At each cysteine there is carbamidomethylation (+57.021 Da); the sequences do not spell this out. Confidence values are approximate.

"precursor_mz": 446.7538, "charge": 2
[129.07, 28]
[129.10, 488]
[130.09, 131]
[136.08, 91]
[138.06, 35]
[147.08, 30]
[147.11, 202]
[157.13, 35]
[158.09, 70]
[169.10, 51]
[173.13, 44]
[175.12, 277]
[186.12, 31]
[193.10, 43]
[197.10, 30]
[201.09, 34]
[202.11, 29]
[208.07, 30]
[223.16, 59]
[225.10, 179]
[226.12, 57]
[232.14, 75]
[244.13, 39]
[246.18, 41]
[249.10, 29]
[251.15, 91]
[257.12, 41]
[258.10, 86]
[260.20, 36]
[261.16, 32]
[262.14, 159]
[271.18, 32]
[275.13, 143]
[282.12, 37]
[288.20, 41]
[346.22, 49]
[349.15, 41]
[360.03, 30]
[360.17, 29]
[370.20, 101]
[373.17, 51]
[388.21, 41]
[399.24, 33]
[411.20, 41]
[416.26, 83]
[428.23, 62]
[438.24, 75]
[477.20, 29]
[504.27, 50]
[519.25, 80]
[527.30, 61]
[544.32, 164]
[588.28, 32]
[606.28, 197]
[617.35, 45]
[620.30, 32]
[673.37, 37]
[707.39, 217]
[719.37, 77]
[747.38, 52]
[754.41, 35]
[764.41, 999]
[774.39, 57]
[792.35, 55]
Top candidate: KGYQQIR (99%)
Error: +0.4 ppm
Bond coverage: 6 of 6
Neutral mass: 891.493 Da
Order not fixed by the main ion series: none
Ion assignments: 764.41 y6 | 175.12 y1 | 707.39 y5 | 544.32 y4 | 136.08 imm Y | 416.26 y3 | 438.24 prec-NH3 2+ | 158.09 y1-NH3 | 527.30 y4-NH3 | 747.38 y6-NH3 | 169.10 b2-NH3 | 349.15 int(GYQ) | 257.12 int(QQ) | 288.20 y2 | 399.24 y3-NH3 | 588.28 b5-NH3 | 271.18 y2-NH3 | 186.12 b2
Likely interfering peptide: VGDTTADGR, charge 2, m/z 446.21; its peaks: 232.14 y2 | 373.17 b4 | 519.25 y5 | 620.30 y6 | 792.35 y8

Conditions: The sample is from Moorella thermoacetica ATCC 39073. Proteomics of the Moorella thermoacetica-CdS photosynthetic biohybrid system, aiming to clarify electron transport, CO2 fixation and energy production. Recorded for this sample: strain: ATCC 39073. Protein digestion was performed with trypsin. Peptides were fragmented with HCD and the spectra were recorded on Orbitrap Fusion Lumos.